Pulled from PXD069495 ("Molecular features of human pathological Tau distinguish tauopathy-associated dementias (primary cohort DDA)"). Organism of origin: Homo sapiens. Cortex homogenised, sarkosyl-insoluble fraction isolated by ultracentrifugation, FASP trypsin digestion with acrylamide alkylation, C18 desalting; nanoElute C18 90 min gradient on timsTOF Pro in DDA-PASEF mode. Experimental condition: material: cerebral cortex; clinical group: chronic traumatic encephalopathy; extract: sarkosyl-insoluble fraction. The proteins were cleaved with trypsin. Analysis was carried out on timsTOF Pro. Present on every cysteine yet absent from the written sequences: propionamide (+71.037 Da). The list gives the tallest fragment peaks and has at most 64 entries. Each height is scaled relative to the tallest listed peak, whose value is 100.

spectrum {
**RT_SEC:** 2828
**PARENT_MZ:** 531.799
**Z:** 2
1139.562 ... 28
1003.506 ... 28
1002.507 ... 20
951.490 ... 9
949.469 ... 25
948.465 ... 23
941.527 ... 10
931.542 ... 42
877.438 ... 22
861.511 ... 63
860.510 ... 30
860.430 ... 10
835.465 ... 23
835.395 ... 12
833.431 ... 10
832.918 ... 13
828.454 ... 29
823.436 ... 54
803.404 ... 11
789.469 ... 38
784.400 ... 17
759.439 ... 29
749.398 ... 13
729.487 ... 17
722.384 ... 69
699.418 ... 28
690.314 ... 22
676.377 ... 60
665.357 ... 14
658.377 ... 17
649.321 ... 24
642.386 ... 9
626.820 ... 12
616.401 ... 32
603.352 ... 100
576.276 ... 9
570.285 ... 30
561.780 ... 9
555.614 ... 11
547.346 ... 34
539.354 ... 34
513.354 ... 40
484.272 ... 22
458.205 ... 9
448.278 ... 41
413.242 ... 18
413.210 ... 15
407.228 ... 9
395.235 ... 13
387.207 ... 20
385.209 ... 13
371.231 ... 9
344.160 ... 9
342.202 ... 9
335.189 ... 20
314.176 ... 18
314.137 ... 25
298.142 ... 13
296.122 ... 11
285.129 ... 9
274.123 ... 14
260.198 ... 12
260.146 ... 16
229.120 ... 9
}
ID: MAAIEVITSK, 99%
Chemical formula: C46H83N11O15S
Bonds covered: 7 of 9
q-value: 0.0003
Source protein: Sodium/calcium exchanger 2 (SLC8A2, Q9UPR5)
Residues: 94-103
Species: Homo sapiens
Peptide ends: one end was not made by the enzyme
Peak identities: 274.123: b3, 335.189: y3, 342.202: internal-IEV, 385.209: internal-AAIE, 387.207: b4, 395.235: y7++, 413.242: internal-AIEV, 448.278: y4, 547.346: y5, 658.377: y6-H2O, 676.377: y6, 789.469: y7, 860.510: y8, 931.542: y9